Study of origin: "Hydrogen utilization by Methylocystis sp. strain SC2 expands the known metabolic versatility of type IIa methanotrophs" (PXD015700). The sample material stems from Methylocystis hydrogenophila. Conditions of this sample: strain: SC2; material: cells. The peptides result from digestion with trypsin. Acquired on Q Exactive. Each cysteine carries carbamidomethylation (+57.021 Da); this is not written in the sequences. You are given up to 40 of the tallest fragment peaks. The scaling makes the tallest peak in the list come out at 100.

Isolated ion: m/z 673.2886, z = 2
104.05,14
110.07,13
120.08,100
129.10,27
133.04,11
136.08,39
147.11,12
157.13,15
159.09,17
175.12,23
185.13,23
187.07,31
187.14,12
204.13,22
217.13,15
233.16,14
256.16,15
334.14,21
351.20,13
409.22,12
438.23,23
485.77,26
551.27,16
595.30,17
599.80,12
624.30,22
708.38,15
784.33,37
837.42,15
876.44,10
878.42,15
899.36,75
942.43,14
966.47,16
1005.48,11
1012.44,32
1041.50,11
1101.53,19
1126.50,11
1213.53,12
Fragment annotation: 147.11: y1 +K, 204.13: y2 +G, 351.20: y3 +F, 438.23: y4 +S, 624.30: y6 +GE, 784.33: y7 +C, 899.36: y8 +D, 1012.44: y9 +L, 187.07: b2 +EG, 334.14: b3 +F, 129.10: y1-H2O, 120.08: immonium F, 133.04: immonium C(cam)
Best match: EGFLDCGESFGK [0.99]
Molecular formula: C58H84N14O21S; Error: -2.2 ppm; Intensity explained: 50%; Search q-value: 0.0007; Source protein: Serine/threonine protein phosphatase (F7D13_03120, A0ABX6EG62); Neutral mass: 1344.563 Da